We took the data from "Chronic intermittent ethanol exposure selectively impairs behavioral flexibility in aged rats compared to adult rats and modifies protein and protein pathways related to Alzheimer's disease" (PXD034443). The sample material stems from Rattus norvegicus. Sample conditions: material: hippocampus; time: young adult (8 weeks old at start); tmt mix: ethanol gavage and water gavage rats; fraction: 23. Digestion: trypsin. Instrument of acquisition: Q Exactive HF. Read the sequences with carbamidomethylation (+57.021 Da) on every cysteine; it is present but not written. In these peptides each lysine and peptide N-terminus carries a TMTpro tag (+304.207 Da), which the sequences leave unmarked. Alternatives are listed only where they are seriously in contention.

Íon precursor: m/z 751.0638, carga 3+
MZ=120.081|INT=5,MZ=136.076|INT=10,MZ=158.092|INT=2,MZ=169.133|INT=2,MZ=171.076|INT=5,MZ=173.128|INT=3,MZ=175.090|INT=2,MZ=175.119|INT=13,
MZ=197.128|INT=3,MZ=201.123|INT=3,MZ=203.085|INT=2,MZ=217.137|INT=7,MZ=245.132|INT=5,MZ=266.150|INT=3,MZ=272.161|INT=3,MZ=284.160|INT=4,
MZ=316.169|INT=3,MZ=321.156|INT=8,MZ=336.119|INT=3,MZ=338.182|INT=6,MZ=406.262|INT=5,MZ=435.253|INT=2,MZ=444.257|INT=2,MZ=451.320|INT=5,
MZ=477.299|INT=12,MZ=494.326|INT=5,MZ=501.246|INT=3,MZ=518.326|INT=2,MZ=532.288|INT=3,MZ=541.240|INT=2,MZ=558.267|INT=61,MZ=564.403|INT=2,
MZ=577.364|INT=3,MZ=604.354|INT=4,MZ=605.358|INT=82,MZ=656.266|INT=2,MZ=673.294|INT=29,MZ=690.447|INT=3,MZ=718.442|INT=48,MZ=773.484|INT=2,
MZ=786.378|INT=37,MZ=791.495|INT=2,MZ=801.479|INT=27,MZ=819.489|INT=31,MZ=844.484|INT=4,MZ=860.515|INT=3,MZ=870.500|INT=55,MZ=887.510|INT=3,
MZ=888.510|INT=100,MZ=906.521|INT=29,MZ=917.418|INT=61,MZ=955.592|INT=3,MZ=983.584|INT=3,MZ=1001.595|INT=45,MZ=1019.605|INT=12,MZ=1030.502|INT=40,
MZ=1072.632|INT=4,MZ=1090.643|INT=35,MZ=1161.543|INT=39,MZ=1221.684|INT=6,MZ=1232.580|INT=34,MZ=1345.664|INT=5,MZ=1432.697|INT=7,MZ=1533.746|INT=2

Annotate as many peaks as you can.
175.12 is y1 +R, 338.18 is y2 +Y, 501.25 is y3 +Y, 558.27 is y4 +G, 673.29 is y5 +D, 786.38 is y6 +L, 917.42 is y7 +M, 1030.50 is y8 +L, 1161.54 is y9 +M, 1232.58 is y10 +A, 1345.66 is y11 +L, 1432.70 is y12 +S, 1533.75 is y13 +T, 406.26 is b1 +T, 477.30 is b2 +A, 605.36 is b3 +Q, 718.44 is b4 +L, 819.49 is b5 +T, 906.52 is b6 +S, 1019.61 is b7 +L, 1090.64 is b8 +A, 1221.68 is b9 +M, 158.09 is y1-NH3, 321.16 is y2-NH3, 541.24 is y4-NH3, 656.27 is y5-NH3, 801.48 is b5-H2O, 888.51 is b6-H2O, 1001.60 is b7-H2O, 1072.63 is b8-H2O, 577.36 is a3, 690.45 is a4, 791.50 is a5, 173.13 is int. SL-CO, 175.09 is int. AM-CO, 201.12 is int. SL, 203.09 is int. AM, 217.14 is int. ML-CO, 245.13 is int. ML, 272.16 is int. SLA, 316.17 is int. LAM, 336.12 is int. DGY, 136.08 is imm Y

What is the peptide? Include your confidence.
1. TAQLTSLAMLMLDGYYR: confident, 99%

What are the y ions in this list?
y1, y2, y3, y4, y5, y6, y7, y8, y9, y10, y11, y12 and y13.

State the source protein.
Phosphatidylinositol-3,5-bisphosphate 3-phosphatase MTMR2 (Mtmr2, A6JN73), residues 424 to 440.

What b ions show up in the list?
b1, b2, b3, b4, b5, b6, b7, b8 and b9.

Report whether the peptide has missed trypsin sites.
Missed cleavages: none.